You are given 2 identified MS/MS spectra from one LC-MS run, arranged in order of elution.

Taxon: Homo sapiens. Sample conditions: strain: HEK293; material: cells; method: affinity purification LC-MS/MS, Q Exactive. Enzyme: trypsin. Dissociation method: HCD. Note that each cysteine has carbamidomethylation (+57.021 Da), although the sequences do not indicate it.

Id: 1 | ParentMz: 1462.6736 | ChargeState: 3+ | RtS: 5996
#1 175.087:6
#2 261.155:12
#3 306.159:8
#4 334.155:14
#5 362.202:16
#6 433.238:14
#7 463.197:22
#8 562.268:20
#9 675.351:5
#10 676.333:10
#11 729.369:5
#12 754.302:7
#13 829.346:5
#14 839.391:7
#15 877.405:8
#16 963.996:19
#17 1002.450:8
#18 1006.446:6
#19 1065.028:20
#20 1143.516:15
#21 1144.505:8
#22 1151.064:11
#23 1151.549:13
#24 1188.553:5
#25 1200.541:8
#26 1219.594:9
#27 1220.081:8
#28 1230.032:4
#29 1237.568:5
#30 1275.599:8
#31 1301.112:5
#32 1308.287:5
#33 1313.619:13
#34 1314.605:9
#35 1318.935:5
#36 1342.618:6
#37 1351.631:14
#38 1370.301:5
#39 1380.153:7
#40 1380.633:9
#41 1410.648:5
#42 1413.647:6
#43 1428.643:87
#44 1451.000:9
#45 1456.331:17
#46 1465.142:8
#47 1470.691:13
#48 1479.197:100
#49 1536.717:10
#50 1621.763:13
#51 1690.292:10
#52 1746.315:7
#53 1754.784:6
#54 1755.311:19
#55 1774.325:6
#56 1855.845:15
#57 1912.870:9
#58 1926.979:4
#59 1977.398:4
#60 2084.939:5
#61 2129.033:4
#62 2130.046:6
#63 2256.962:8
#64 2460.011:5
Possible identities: {"FWEVISDEHGIDPTGTYHGDSDLQLDRISVYYNEATGGK picked at isotope +1": "probable"}
Modified residues: none
Residues whose order the peaks leave open: F1-W2, S6-D7, P13-T14, G19-D20, S21-D22, L23-D26, R27-I28, S29-V30, N33-E34, G37-K39
Fragment annotation:
- y3, 261.155
- a2, 306.159
- b2, 334.155
- y4, 362.202
- y5, 433.238
- b3, 463.197
- b4, 562.268
- b5, 675.351
- y7, 676.333
- y13(2+), 729.369
- y8, 839.391
- b7, 877.405
- y17(2+), 963.996
- y9, 1002.450
- b8, 1006.446
- y19(2+), 1065.028
- b9, 1143.516
- y21(2+), 1151.064
- y11, 1188.553
- b10, 1200.541
- y22(2+), 1219.594
- b22(2+), 1230.032
- y23(2+), 1301.112
- y36(3+), 1308.287
- b11, 1313.619
- y24-H2O(2+), 1342.618
- y24(2+), 1351.631
- y25(2+), 1380.153
- b12-H2O, 1410.648
- b12, 1428.643
- precursor-H2O(3+), 1456.331
- y27-NH3(2+), 1470.691
- y27(2+), 1479.197
- y28(2+), 1536.717
- y30(2+), 1621.763
- y31(2+), 1690.292
- y32-NH3(2+), 1746.315
- y32(2+), 1754.784
- y34(2+), 1855.845
- y17, 1926.979
- b18, 2084.939
- y19, 2129.033
- y19+i, 2130.046
- b20, 2256.962

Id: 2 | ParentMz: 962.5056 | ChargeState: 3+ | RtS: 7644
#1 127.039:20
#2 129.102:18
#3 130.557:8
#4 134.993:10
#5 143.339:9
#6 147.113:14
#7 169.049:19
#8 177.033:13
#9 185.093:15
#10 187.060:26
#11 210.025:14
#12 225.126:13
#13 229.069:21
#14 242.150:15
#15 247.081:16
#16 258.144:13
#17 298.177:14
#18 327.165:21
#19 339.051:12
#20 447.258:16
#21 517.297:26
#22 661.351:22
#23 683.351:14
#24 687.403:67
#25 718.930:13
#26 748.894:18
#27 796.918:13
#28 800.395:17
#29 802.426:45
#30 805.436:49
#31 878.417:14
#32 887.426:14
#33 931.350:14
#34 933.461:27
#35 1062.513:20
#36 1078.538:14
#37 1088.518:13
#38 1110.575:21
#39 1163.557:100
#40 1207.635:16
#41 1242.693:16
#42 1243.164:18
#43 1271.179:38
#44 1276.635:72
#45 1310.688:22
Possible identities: {"GSSLGAGNVADRVLAQLLTEMDGIEQLK": "probable"}
Modified residues: none
Residues whose order the peaks leave open: G1-L4, G5-Q16, G23-I24, E25-L27
Fragment annotation:
- y1-H2O, 129.102
- y1, 147.113
- int. QL, 242.150
- int. SLG, 258.144
- b4-H2O, 327.165
- y4, 517.297
- y6, 687.403
- b16(2+), 748.894
- b17-NH3(2+), 796.918
- y7, 802.426
- b17(2+), 805.436
- y8, 933.461
- y9, 1062.513
- y10, 1163.557
- y24(2+), 1271.179
- y11, 1276.635